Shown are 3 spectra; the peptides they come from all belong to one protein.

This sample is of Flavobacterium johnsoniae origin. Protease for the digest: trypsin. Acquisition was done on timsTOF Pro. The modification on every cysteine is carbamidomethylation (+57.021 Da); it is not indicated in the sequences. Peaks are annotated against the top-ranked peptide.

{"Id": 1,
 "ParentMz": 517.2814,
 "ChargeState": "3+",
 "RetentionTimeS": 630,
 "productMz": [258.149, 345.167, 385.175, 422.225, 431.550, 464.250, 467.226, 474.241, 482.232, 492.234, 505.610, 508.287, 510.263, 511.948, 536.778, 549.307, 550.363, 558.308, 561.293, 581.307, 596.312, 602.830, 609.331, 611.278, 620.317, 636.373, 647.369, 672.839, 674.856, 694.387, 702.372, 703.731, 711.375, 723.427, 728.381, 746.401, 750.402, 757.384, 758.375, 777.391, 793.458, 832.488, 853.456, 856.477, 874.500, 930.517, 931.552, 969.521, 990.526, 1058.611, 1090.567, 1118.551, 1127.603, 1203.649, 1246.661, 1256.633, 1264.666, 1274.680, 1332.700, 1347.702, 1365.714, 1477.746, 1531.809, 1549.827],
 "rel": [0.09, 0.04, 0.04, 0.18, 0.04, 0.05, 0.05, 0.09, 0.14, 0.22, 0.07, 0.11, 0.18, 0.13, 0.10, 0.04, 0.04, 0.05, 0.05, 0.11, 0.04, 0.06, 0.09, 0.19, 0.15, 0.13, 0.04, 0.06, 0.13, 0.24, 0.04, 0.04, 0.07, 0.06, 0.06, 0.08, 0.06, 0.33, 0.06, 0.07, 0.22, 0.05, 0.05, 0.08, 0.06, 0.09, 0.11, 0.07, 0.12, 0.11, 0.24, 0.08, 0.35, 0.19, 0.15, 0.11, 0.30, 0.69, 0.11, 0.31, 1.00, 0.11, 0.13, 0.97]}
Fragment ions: 492.234 (y4), 620.317 (y5), 757.384 (y6), 969.521 (y8), 1127.603 (y10), 1264.666 (y11), 422.225 (y11^3+), 1365.714 (y12), 510.263 (b5), 581.307 (b6), 694.387 (b7), 793.458 (b8), 930.517 (b9), 1058.611 (b10), 1274.680 (b12), 702.372 (b13^2+), 258.149 (y2-18), 1246.661 (y11-18), 1347.702 (y12-18), 674.856 (y12-17^2+), 1549.827 (prec)
Suggested sequence: ALTHSALVHKTDEK - near certain

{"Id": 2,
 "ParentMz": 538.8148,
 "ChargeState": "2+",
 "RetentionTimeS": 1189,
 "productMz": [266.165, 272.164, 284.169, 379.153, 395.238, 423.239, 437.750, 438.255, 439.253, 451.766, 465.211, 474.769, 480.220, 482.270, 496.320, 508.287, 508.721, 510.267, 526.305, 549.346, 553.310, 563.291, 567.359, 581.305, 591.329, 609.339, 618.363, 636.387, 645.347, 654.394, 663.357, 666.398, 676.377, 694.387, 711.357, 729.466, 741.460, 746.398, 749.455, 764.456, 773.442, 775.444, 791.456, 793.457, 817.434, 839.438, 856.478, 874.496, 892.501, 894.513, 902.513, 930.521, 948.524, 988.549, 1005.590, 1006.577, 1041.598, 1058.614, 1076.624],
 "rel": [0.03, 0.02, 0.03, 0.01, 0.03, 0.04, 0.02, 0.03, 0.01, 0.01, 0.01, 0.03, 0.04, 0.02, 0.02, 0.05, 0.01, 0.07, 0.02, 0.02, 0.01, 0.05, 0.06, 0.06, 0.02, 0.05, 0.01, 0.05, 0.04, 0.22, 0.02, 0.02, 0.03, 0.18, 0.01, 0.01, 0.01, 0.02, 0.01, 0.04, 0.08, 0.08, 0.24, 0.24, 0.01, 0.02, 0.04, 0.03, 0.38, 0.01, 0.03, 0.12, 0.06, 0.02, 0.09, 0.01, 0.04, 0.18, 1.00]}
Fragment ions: 284.169 (y2), 496.320 (y4), 567.359 (y5), 654.394 (y6), 791.456 (y7), 892.501 (y8), 1005.590 (y9), 423.239 (b4), 510.267 (b5), 581.305 (b6), 694.387 (b7), 793.457 (b8), 930.521 (b9), 636.387 (y6-18), 773.442 (y7-18), 874.496 (y8-18), 437.750 (y8-18^2+), 988.549 (y9-17), 563.291 (b6-18), 676.377 (b7-18), 775.444 (b8-18), 395.238 (a4), 482.270 (a5), 553.310 (a6), 666.398 (a7), 1076.624 (prec)
Suggested sequence: ALTHSALVHK - near certain

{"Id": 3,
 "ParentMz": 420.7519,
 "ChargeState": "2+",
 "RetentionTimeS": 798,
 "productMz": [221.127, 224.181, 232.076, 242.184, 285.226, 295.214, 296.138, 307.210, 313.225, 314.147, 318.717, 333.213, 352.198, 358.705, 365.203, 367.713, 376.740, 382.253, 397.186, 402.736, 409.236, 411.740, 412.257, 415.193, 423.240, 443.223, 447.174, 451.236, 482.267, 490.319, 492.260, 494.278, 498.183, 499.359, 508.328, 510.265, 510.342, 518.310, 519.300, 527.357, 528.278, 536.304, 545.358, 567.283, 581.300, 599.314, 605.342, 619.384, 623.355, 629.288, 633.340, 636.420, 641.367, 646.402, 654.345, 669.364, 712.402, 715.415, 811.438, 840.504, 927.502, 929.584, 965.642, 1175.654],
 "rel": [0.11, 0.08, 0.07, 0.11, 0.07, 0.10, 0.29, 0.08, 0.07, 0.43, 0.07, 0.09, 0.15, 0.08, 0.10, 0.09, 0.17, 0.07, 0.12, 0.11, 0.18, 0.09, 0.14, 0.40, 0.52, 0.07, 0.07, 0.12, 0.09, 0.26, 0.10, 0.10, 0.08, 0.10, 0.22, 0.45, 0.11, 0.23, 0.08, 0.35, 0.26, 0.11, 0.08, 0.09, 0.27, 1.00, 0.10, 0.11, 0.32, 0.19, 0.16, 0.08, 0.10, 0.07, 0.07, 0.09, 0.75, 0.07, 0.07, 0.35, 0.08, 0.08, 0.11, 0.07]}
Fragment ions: 314.147 (y3), 415.193 (y4), 528.278 (y5), 599.314 (y6), 712.402 (y7), 242.184 (b2), 313.225 (b3), 527.357 (b5), 296.138 (y3-18), 397.186 (y4-18), 510.265 (y5-18), 581.300 (y6-18), 295.214 (b3-18), 646.402 (b6-18), 367.713 (b7-17^2+), 285.226 (a3), 499.359 (a5), 411.740 (prec-18^2+), 352.198 (internal-LTH)
Suggested sequence: KLALTHSA - near certain

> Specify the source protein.
Large ribosomal subunit protein bL35 (rpmI, A5FP03).

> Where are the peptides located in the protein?
KLALTHSA (41-48), ALTHSALVHK (43-52), ALTHSALVHKTDEK (43-56).

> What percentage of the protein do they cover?
25% of the protein: 16 of 65 residues.